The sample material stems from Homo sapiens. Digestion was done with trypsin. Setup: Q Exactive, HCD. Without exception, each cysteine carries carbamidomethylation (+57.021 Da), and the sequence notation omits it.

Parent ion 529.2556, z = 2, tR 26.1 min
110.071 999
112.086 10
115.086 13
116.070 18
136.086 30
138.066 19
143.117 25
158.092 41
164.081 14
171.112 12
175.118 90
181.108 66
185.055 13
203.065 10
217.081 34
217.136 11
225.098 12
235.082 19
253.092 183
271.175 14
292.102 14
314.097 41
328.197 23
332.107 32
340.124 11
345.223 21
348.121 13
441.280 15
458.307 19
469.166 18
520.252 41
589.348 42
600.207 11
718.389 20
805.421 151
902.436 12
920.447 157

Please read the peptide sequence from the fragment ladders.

The precursor has m/z 529.2556 and charge 2+, which gives a neutral mass of 1056.497 Da.

Start at 19.018 (water plus a proton) and follow the y series from the C-terminus:
y1 175.118: +156.100 = R
y3 345.223: +170.105 = a mass that would fit A + V, or G + L/I
y4 458.307: +113.084 = L/I
y5 589.348: +131.041 = M
y6 718.389: +129.041 = E
y7 805.421: +87.032 = S
y8 920.447: +115.026 = D
From the end of the y ladder to the whole peptide (MH+): 137.06 = H

b series read N-terminus first; origin at a proton (1.007):
b2 253.092: +252.085 = a mass that would fit D + H
b3 340.124: +87.032 = S
b4 469.166: +129.042 = E
b5 600.207: +131.041 = M

Together the steps give HDSEML[170.105 Da]R, with each open stretch written as its mass. L stands for leucine or isoleucine, which have the same mass.

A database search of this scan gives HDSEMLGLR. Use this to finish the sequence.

GL accounts for the 170.105 gap (calc. 170.106).
Calculated mass 1056.502 Da; observed 1056.497 Da.

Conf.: very high, 99%
Fragment ions:
- 110.071: immonium H
- 253.092: b2
- 920.447: y8
- 805.421: y7
- 175.118: y1
- 589.348: y5
- 520.252: p-H2O++
- 158.092: y1-NH3
- 314.097: int. DSE-H2O
- 217.081: int. SE
- 332.107: int. DSE
- 143.117: int. LG-CO
- 328.197: y3-NH3
- 345.223: y3
- 718.389: y6
- 458.307: y4
- 235.082: b2-H2O
- 469.166: b4
- 441.280: y4-NH3
- 271.175: y2-NH3
- 185.055: int. DS-H2O
- 348.121: int. SEM
- 225.098: a2
- 171.112: int. LG
- 902.436: y8-H2O
- 340.124: b3
- 600.207: b5
- 203.065: int. DS
- 112.086: immonium R-NH3